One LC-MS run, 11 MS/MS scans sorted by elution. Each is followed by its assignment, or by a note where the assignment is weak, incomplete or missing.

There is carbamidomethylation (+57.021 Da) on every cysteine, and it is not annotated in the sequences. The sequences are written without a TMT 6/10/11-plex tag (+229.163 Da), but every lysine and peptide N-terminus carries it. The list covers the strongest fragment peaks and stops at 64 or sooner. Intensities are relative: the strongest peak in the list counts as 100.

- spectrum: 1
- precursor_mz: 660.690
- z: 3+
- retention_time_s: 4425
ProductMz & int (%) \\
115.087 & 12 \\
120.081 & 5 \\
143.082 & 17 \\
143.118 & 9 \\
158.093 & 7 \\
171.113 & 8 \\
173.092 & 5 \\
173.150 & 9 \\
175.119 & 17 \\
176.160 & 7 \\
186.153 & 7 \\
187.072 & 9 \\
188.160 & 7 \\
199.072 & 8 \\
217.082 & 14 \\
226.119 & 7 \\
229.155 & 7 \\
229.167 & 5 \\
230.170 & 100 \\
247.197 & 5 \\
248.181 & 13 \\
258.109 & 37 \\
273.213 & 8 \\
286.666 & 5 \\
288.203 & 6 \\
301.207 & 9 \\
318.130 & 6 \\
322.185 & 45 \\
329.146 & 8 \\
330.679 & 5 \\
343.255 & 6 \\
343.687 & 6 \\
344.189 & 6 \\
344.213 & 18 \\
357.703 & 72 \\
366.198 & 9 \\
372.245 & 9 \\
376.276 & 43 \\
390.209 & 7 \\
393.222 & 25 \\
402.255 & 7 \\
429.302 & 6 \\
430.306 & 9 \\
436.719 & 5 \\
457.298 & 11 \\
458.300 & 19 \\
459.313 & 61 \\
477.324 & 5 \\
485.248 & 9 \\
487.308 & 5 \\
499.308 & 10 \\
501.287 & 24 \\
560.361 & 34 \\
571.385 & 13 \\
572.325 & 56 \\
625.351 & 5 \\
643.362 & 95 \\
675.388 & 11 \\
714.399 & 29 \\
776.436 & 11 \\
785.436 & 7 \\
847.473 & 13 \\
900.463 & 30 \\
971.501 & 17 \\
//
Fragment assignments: y1+ (175.12), b1+ (343.26), b3+ (457.30), b5+ (643.36), b6+ (714.40), b7+ (785.44), y1-NH3+ (158.09), b5-H2O+ (625.35), a3+ (429.30), cleaved tag (230.17)
Matches:
1. LGGEGAASVRYAENTVR picked at isotope +1 (0.75)

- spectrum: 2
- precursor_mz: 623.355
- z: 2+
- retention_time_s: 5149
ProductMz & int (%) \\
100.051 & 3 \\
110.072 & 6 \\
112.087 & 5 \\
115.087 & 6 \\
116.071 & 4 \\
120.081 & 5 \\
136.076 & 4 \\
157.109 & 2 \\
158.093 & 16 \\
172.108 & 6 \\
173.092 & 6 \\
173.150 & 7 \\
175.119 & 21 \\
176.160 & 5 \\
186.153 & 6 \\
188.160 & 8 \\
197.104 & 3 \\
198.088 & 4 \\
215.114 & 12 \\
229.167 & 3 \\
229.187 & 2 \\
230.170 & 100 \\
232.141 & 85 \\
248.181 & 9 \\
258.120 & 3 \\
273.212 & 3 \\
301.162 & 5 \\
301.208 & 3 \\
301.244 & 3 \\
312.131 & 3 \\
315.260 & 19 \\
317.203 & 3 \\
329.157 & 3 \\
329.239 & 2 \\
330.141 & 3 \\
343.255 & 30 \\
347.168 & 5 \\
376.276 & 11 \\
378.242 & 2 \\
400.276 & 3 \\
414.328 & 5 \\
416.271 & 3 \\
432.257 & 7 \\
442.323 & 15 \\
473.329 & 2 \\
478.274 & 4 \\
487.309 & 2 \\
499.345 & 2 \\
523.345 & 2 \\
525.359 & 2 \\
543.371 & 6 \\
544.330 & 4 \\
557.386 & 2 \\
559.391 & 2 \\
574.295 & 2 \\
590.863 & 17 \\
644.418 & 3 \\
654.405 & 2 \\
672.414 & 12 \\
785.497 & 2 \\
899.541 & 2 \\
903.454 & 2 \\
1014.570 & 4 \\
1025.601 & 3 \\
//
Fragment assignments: y1+ (175.12), y2+ (232.14), y3+ (347.17), y5+ (574.30), y8+ (903.45), b1+ (343.26), b2+ (442.32), b3+ (543.37), b4+ (672.41), b5+ (785.50), b6+ (899.54), b7+ (1014.57), y1-H2O+ (157.11), y1-NH3+ (158.09), y2-NH3+ (215.11), y3-H2O+ (329.16), y3-NH3+ (330.14), b3-H2O+ (525.36), b4-H2O+ (654.41), a1+ (315.26), a2+ (414.33), a4+ (644.42), imm R-NH3 (112.09), cleaved tag (230.17)
Matches:
1. LVTELNN(deam)GR (0.99)
Elemental formula: C50[13C]4H93N14[15N]O18
Cleavages seen: 8 of 8
Protein: Light harvesting protein (Lhcf23, R1EY91)

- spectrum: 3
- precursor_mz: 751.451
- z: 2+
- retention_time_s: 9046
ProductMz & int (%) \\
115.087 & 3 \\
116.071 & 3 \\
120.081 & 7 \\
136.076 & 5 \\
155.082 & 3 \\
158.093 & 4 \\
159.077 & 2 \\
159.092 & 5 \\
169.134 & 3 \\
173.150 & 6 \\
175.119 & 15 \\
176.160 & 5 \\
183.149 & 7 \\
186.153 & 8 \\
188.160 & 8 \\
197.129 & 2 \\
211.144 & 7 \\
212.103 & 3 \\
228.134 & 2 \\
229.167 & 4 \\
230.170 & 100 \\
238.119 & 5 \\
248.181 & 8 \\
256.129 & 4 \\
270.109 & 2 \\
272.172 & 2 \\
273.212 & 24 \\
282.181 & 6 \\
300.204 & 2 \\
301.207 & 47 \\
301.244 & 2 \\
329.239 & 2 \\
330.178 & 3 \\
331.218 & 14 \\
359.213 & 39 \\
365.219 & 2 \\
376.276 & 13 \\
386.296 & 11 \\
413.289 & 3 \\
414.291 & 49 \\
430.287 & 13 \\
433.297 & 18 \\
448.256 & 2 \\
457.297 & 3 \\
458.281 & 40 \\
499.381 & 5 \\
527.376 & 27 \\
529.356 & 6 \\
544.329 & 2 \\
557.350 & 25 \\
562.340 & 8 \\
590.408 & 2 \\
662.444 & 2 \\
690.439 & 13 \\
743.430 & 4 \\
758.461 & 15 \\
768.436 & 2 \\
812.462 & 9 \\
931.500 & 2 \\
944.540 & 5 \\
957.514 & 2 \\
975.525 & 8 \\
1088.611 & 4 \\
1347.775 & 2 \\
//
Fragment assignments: y1+ (376.28), y2+ (433.30), y3+ (562.34), y5+ (758.46), y6+ (944.54), b1+ (359.21), b2+ (458.28), b3+ (557.35), b4+ (743.43), y3-H2O+ (544.33), a1+ (331.22), a2+ (430.29), a3+ (529.36), imm W (159.09), cleaved tag (230.17)
Matches:
1. EVVWPVEGK picked at isotope +1 (0.99)
Elemental formula: C65[13C]8H115N13[15N]2O18
Cleavages seen: 7 of 8
Protein: Uncharacterized protein (EMIHUDRAFT_464773, R1DEC6)

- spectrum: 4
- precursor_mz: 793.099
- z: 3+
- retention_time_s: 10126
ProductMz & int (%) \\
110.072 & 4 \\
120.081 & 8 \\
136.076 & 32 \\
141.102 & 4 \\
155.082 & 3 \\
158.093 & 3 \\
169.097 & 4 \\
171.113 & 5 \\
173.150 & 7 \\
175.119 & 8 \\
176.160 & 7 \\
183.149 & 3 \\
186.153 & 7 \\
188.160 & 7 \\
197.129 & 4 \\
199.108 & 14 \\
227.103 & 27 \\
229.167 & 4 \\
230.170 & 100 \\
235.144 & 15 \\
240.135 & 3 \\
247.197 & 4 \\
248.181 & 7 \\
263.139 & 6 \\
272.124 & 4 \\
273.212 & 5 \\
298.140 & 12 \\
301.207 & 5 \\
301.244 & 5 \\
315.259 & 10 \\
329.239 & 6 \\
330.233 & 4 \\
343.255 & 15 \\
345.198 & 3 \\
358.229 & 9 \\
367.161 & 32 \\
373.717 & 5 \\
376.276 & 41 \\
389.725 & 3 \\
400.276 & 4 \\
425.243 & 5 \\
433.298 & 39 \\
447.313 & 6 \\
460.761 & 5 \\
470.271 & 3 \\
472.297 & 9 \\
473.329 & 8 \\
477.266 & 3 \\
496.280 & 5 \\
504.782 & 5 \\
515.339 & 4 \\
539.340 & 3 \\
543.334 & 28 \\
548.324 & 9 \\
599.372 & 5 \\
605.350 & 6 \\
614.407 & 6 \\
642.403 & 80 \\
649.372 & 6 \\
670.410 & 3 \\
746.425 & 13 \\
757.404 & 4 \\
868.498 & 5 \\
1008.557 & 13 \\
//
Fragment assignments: y1+ (376.28), y2+ (433.30), y3+ (548.32), y4+ (649.37), y5+ (746.43), y5++ (373.72), b1+ (343.26), b2+ (472.30), b3+ (543.33), b4+ (642.40), b6+ (868.50), b8-H2O+ (1008.56), a1+ (315.26), a3+ (515.34), a4+ (614.41), internal AP-CO (141.10), internal AP (169.10), internal AV (171.11), internal VP (197.13), internal PT (199.11), internal PE (227.10), internal VY-CO (235.14), internal VY (263.14), internal VGD (272.12), internal PEA (298.14), imm Y (136.08), cleaved tag (230.17)
Matches:
1. IEAVPEASVYVGDAPTDGK picked at isotope +1 (0.99)
Elemental formula: C100[13C]8H172N22[15N]2O35
Cleavages seen: 10 of 18

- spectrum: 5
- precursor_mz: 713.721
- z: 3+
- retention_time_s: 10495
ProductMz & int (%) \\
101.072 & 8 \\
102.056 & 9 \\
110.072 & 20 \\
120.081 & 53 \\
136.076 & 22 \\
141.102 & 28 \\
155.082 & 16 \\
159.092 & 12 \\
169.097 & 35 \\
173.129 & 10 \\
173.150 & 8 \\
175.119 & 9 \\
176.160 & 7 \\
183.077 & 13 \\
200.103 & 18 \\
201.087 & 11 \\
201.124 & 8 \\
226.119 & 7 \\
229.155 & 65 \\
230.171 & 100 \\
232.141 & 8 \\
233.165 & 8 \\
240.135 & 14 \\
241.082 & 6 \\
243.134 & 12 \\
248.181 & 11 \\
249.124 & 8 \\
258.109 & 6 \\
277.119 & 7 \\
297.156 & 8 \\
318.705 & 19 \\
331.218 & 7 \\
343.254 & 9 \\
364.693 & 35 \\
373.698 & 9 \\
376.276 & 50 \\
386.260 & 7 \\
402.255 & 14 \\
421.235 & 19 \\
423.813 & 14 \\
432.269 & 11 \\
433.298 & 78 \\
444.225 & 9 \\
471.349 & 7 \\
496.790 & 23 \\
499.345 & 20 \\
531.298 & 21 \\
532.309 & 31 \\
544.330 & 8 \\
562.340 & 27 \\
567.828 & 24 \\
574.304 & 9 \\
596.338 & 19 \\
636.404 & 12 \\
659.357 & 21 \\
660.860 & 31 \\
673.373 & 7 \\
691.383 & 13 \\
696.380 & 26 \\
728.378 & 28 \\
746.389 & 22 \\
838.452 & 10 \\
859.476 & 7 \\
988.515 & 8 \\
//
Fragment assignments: y1+ (376.28), y2+ (433.30), y3+ (562.34), y4+ (691.38), y5+ (838.45), b1+ (331.22), b2+ (402.26), b3+ (531.30), b4+ (659.36), b5+ (746.39), b6+ (859.48), b7+ (988.52), y3-H2O+ (544.33), y4-H2O+ (673.37), b5-H2O+ (728.38), imm Q (101.07), imm E (102.06), imm F (120.08), cleaved tag (230.17)
Matches:
1. TAEQSLEAQLFEEGK picked at isotope +1 (0.99)
Elemental formula: C88[13C]8H154N20[15N]2O32
Cleavages seen: 12 of 14

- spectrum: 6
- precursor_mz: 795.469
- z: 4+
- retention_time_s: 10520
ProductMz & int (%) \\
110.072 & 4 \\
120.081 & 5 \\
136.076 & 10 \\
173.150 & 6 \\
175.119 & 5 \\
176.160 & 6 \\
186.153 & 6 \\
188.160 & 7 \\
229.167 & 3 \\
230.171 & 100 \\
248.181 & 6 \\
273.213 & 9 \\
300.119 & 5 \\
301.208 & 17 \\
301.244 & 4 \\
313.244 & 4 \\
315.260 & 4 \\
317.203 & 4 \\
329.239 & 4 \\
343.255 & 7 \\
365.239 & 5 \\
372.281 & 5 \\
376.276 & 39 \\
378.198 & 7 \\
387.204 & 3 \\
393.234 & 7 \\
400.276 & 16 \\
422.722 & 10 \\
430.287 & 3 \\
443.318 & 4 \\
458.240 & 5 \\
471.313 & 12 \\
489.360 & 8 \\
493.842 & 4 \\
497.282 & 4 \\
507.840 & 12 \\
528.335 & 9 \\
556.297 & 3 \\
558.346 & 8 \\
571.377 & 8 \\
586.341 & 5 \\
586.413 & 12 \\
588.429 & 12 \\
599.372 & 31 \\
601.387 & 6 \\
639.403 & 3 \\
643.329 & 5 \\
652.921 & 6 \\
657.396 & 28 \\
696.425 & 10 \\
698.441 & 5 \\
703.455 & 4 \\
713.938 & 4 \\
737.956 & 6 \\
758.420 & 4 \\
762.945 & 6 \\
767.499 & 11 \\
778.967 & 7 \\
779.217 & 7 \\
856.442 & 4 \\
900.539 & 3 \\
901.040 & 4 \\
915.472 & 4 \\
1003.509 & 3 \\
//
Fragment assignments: y1+ (376.28), y2+ (489.36), y3+ (588.43), y4+ (703.46), y7++ (652.92), b1+ (301.21), b2+ (400.28), b3+ (471.31), b4+ (558.35), b6++ (507.84), b9++ (657.40), b10++ (713.94), b5-H2O+ (639.40), a1+ (273.21), a2+ (372.28), a3+ (443.32), parent-CH4SO++++ (778.97), internal PSD (300.12), imm F (120.08), cleaved tag (230.17), parent-CH4SO++++ isotope (779.22)
Matches:
1. AVASVKPSDLPDSM(ox)PFKDVLK picked at isotope +2 (0.95)
Elemental formula: C133[13C]16H246N28[15N]4O40S
Cleavages seen: 12 of 20

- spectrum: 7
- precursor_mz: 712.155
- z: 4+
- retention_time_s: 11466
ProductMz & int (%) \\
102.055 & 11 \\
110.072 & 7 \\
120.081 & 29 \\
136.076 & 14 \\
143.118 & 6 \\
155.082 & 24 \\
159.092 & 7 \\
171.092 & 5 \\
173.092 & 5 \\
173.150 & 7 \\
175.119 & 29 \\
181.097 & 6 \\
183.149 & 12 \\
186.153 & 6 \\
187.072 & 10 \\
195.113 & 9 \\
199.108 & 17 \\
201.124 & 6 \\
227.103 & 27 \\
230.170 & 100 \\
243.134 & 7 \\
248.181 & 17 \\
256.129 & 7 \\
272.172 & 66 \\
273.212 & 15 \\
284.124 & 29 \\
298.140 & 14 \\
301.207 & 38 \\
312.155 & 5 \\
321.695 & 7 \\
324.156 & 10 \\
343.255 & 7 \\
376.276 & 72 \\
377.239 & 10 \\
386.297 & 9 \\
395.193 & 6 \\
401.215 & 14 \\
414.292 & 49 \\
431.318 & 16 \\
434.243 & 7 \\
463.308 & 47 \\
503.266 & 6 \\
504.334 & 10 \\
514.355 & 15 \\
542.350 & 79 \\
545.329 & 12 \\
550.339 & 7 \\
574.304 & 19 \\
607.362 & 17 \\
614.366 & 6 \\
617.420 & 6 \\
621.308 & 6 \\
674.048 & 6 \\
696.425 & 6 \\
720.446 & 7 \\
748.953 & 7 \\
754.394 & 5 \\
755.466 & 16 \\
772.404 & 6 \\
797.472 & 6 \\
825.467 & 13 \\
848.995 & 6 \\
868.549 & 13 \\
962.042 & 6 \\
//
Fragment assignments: y1+ (175.12), y2+ (272.17), y3+ (401.22), y9++ (614.37), y11++ (720.45), y12++ (748.95), y14++ (849.00), y16++ (962.04), y17+++ (674.05), b1+ (301.21), b2+ (414.29), b3+ (542.35), b5+ (696.43), b6+ (825.47), a1+ (273.21), a2+ (386.30), a3+ (514.36), a6+ (797.47), internal PGE (284.12), internal PEA (298.14), internal EPP (324.16), internal PPEA (395.19), imm E (102.06), cleaved tag (230.17)
Matches:
1. ALQPGEPPEAEGVLLAGLKDEPR picked at isotope +1 (0.99)
Elemental formula: C121[13C]8H212N30[15N]2O39
Cleavages seen: 13 of 22
Protein: Importin N-terminal domain-containing protein (EMIHUDRAFT_415245, R1D9K0)

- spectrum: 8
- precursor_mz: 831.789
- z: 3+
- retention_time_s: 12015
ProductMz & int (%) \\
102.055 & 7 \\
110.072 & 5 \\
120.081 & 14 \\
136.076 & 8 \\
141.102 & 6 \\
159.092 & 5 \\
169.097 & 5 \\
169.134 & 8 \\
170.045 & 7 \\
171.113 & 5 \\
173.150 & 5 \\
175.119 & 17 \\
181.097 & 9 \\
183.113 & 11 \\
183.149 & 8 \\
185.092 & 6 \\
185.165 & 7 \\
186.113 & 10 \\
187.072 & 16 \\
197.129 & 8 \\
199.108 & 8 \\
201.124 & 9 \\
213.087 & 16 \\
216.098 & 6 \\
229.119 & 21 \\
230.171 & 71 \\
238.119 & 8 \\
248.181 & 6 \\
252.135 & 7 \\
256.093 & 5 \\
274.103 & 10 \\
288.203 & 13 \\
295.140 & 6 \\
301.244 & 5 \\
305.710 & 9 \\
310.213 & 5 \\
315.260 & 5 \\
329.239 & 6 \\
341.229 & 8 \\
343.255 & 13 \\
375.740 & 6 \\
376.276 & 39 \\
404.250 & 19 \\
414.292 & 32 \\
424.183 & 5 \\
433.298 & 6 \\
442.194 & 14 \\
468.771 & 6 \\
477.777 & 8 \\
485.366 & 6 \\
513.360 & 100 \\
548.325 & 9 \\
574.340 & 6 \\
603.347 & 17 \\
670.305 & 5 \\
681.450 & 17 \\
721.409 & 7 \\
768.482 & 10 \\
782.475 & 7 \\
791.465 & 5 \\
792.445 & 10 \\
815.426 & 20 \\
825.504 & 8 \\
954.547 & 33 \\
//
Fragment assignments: y1+ (175.12), y2+ (288.20), y5+ (603.35), y7+ (815.43), b1+ (343.26), b2+ (414.29), b3+ (513.36), b5+ (681.45), b6+ (768.48), b7+ (825.50), b8+ (954.55), a1+ (315.26), a3+ (485.37), internal ASG (216.10), internal SGE-H2O (256.09), internal SGE (274.10), internal PASGE (442.19), imm E (102.06), cleaved tag (230.17)
Matches:
1. LAVPASGEVEVIAPDPDVSELR picked at isotope +1 (0.99)
Elemental formula: C107[13C]4H183N26[15N]O37
Cleavages seen: 11 of 21

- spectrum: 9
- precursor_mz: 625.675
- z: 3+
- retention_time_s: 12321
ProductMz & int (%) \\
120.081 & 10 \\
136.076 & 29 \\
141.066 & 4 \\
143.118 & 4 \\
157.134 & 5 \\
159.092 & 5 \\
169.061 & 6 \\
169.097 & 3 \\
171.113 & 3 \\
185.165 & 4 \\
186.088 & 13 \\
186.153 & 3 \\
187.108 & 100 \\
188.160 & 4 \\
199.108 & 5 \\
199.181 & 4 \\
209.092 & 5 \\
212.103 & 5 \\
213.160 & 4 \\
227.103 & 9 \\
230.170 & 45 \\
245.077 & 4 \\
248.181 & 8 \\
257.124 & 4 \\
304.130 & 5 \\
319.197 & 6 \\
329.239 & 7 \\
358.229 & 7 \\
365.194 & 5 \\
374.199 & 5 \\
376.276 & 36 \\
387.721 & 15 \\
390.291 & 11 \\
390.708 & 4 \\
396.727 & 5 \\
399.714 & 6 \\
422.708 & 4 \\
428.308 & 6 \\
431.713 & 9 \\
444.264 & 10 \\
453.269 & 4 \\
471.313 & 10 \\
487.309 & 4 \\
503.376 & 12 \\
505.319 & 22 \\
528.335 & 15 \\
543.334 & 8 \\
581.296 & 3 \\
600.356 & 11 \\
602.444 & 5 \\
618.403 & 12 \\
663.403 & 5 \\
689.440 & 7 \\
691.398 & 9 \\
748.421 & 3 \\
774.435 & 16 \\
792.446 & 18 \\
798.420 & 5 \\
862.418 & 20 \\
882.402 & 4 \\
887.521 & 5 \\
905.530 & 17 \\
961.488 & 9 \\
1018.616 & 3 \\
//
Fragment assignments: y2+ (187.11), b2+ (358.23), b3+ (471.31), b4+ (528.34), b5+ (691.40), b6+ (792.45), b7+ (905.53), b8+ (1018.62), y2-H2O+ (169.10), b6-H2O+ (774.44), b7-H2O+ (887.52), a5+ (663.40), internal AAN (257.12), imm Y (136.08), cleaved tag (230.17)
Matches:
1. GALGYTIIVAANADEPA (0.99)
Elemental formula: C81[13C]4H136N19[15N]O27
Cleavages seen: 8 of 16
Protein: ATP synthase subunit alpha, chloroplastic (atpA, Q4G397)

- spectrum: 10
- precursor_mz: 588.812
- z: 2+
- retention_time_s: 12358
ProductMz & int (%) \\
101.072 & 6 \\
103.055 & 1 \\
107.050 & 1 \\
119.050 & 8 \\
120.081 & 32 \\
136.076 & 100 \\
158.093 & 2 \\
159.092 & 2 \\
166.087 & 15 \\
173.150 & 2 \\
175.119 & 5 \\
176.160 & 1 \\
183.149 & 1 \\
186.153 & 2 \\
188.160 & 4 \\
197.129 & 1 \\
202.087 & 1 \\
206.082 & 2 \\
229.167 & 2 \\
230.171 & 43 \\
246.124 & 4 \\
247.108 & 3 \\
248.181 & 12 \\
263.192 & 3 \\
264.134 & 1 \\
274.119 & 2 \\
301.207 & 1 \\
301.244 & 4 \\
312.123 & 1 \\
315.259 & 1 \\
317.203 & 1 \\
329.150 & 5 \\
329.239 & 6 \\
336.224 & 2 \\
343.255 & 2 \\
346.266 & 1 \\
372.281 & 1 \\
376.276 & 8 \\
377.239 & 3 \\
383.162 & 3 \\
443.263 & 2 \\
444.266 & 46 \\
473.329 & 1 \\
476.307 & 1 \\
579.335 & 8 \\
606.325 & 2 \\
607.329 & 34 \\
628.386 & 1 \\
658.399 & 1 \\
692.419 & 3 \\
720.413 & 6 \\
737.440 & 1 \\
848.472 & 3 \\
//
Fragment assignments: y1+ (166.09), y2+ (329.15), b1+ (329.24), b2+ (444.27), b3+ (607.33), b4+ (720.41), b5+ (848.47), a1+ (301.24), a3+ (579.34), a4+ (692.42), imm Q (101.07), imm F (120.08), imm Y (136.08), cleaved tag (230.17)
Matches:
1. VDYIQYF (0.98)
Elemental formula: C55[13C]4H82N9[15N]O15
Cleavages seen: 6 of 6
Protein: RNA helicase (EMIHUDRAFT_413872, R1C896)

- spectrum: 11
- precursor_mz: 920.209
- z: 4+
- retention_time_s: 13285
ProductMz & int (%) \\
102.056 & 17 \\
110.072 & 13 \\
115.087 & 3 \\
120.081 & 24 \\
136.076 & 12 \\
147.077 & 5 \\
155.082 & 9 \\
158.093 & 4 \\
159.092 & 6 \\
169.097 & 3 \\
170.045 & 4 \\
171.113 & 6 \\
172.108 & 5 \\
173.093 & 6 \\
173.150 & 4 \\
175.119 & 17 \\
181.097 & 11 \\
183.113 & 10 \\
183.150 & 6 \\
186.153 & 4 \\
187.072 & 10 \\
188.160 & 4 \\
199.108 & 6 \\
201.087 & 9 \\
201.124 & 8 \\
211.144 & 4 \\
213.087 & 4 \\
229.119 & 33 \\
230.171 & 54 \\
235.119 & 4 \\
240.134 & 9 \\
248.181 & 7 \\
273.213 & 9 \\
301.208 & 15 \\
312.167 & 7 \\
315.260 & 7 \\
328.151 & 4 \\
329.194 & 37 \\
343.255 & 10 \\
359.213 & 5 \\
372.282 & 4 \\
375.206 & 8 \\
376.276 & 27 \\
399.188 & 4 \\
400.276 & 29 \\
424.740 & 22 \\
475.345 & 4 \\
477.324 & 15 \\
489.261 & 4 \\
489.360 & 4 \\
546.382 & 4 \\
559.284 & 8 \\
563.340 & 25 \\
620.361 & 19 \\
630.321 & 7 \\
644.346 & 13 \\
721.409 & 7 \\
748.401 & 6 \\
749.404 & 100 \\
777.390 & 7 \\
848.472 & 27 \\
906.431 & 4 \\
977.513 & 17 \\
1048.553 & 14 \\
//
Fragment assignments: y1+ (175.12), y3+ (329.19), y5+ (559.28), y6+ (630.32), y7+ (777.39), y8+ (906.43), b1+ (301.21), b2+ (400.28), b3+ (563.34), b4+ (620.36), b5+ (749.40), b6+ (848.47), b7+ (977.51), b8+ (1048.55), y1-NH3+ (158.09), y3-NH3+ (312.17), a1+ (273.21), a2+ (372.28), a5+ (721.41), internal PG (155.08), internal AV (171.11), internal AT (173.09), internal PT-H2O (181.10), internal LP-CO (183.15), internal GE (187.07), internal PT (199.11), internal EA (201.09), internal EV-CO (201.12), internal LP (211.14), internal EV (229.12), internal HP (235.12), internal PTE (328.15), internal PTEA (399.19), imm E (102.06), imm H (110.07), imm F (120.08), imm Y (136.08), cleaved tag (230.17)
Matches:
1. AVYGEVEALPTEAFLHPM(ox)AVGDEVEFATEPGR picked at isotope +1 (0.85)
Elemental formula: C162[13C]4H251N38[15N]O53S
Cleavages seen: 14 of 31

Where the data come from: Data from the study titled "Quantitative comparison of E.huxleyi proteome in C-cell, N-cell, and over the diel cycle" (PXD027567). Biological source: Emiliania huxleyi. Enzyme used for proteolysis: trypsin. Instrument: Q Exactive HF (fragmentation by HCD).